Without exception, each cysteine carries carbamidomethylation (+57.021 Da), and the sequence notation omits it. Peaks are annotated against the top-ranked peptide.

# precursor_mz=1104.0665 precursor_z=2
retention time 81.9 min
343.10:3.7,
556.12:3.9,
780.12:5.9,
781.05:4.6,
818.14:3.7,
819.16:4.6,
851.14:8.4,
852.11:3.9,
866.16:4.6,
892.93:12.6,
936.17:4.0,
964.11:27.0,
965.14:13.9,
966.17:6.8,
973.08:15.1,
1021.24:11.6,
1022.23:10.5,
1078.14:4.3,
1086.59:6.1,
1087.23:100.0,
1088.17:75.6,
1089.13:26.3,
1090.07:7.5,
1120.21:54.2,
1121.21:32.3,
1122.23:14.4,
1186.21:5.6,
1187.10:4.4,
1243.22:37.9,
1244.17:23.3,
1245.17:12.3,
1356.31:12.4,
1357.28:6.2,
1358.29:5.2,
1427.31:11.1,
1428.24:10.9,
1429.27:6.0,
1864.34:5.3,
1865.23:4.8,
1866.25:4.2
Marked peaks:
ion	m/z
y3	343.10
y6	556.12
y8	818.14
y11	1087.23
y12	1186.21
y13	1243.22
y14	1356.31
y15	1427.31
y18^2	892.93
b6	780.12
b7	851.14
b8	964.11
b9	1021.24
b10	1120.21
a8	936.17
y10-NH3 or y19^2	973.08
b7 M+1	852.11
b8 M+1	965.14
y11 M+1	1088.17
b10 M+1	1121.21
y12 M+1	1187.10
y13 M+1	1244.17
y14 M+1	1357.28
y15 M+1	1428.24
Likeliest peptide: VYCPLFAIGVPGDFN(deam)GGVPVK (strong)
Modifications: deamidation on N15
Monoisotopic mass: 2206.1133 Da
Precursor mass error: +2.3 ppm
Cleavages seen: 9 of 20

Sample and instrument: Cleavage enzyme: trypsin. Fragmentation mode: CID. Expect fragment mass errors of up to 0.5 m/z.